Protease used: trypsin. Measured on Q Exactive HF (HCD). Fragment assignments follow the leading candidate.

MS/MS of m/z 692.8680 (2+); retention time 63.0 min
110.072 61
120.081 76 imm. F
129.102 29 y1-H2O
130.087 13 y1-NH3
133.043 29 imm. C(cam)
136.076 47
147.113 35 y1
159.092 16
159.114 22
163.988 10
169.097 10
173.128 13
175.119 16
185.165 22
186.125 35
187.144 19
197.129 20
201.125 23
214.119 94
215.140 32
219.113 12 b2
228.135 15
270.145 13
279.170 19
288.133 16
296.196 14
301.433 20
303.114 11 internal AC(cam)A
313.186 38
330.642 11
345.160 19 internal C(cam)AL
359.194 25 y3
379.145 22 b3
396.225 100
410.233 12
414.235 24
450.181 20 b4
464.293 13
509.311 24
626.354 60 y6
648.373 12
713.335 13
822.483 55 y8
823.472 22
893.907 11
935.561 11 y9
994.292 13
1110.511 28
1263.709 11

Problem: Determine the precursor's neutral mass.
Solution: 1383.721 Da, from (m/z − 1.00728) × 2.

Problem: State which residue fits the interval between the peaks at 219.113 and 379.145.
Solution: With a residue mass of 160.031, cysteine (C) with carbamidomethylation matches the gap of 160.032.

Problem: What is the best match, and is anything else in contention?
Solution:
1. FAC(cam)ALPVPGLPDK: almost certain, 99%

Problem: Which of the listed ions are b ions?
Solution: b2, b3 and b4.